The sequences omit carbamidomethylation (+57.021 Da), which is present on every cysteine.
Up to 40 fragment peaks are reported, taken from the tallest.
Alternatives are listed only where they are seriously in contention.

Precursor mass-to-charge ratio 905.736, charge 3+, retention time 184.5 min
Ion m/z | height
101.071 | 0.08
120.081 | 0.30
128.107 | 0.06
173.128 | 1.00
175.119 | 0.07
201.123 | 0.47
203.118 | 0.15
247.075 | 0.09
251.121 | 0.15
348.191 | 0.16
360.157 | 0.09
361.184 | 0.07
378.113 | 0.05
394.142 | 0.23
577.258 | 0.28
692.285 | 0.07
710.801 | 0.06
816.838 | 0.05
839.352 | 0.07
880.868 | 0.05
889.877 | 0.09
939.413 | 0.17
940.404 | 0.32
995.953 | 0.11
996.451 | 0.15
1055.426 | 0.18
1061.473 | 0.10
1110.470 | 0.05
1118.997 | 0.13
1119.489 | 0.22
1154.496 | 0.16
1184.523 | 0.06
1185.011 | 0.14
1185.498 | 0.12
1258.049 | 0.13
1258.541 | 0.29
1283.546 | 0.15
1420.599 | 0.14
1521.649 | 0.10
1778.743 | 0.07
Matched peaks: 101.07 is Q immonium | 120.08 is F immonium | 173.13 is a2 | 175.12 is y1 | 201.12 is b2 | 247.08 is int. MD | 348.19 is b3 | 360.16 is int. DML | 361.18 is y3 | 378.11 is int. MDM | 394.14 is int. FMD | 577.26 is y5 | 692.29 is y6 | 710.80 is y12++ | 816.84 is y14-NH3++ | 839.35 is y7 | 880.87 is y15-H2O++ | 889.88 is y15++ | 939.41 is y16++ | 940.40 is y8 | 995.95 is y17++ | 996.45 is y17++ M+1 | 1055.43 is y9 | 1061.47 is y18++ | 1110.47 is y19-NH3++ | 1119.00 is y19++ | 1154.50 is y10 | 1258.05 is y21++ | 1258.54 is y21++ M+1 | 1283.55 is y11 | 1420.60 is y12 | 1521.65 is y13 | 1778.74 is y15
Best candidate: TVFMDMLVEQTHEVDTFDSEGER
Assignment confidence: firm, 99%
Mods: none
Explained intensity: 86%
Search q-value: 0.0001
Measured neutral mass: 2714.186 Da
Stretches of unproven order: T1-V2, E9-Q10, S19-E20, G21-E22

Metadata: Digestion of the proteins employed trypsin. Tandem mass spectra were obtained on Q Exactive.